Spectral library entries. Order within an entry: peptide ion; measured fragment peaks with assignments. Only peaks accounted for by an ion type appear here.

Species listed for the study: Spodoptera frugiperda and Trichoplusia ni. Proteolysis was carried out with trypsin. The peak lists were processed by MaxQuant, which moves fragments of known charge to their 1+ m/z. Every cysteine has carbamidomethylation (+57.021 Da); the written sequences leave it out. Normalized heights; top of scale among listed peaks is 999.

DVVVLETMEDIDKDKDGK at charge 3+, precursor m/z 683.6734
129.102 77 y(1)-H2O
147.113 38 y(1)
187.108 999 a(2)
204.135 191 y(2)
215.103 752 b(2)
312.230 41 internal VVL
314.171 577 b(3)
319.162 138 y(3)
326.172 38 internal LET-H2O
342.204 44 internal VLE
344.183 102 internal LET
413.239 131 b(4)
447.258 137 y(4)
562.288 116 y(5)
690.385 202 y(6)
805.408 89 y(7)
918.486 105 y(8)
1015.506 49 y(9)-H2O
1145.545 115 y(10)-NH3
1602.755 50 b(14)
How sure: 99%